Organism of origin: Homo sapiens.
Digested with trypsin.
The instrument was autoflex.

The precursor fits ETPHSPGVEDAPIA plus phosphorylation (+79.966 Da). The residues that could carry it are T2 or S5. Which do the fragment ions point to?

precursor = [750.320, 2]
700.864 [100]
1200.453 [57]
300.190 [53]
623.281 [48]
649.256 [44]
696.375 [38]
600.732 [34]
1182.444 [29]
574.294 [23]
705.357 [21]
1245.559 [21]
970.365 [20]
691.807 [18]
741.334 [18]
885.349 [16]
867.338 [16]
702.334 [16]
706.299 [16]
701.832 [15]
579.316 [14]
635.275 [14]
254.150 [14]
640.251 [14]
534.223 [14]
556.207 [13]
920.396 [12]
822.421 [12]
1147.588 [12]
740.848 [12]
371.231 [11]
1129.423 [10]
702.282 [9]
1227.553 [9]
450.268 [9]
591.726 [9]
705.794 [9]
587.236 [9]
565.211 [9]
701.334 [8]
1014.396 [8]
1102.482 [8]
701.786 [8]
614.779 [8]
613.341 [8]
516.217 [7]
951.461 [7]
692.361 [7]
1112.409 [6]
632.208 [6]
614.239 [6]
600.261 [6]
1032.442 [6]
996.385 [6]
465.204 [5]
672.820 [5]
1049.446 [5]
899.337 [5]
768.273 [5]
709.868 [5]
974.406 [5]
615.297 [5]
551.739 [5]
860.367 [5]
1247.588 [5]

Assigned site S5: ETPHS(+79.97)PGVEDAPIA. Modification at S5 explains b4 at 465.204 and y12(2+) at 635.275; modification at T2 does not.

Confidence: 98%
Peak identities:
254.15  internal-PGV
300.19  y3
371.23  y4
465.20  b4
516.22  b10-H3PO4(2+)
534.22  b5-H3PO4
551.74  b11-H3PO4(2+)
556.21  b10-H2O(2+)
565.21  b10(2+)
591.73  b11-H2O(2+)
600.26  b12-H3PO4(2+)
600.73  b11(2+)
615.30  y6
632.21  b5
635.28  y12(2+)
640.25  b12-H2O(2+)
649.26  b12(2+)
701.33  p-H3PO4(2+)
705.79  b13(2+)
741.33  p-H2O(2+)
768.27  b7-H2O
867.34  b8-H2O
885.35  b8
996.39  b9-H2O
1014.40  b9
1102.48  b11-H3PO4
1129.42  b10
1182.44  b11-H2O
1200.45  b11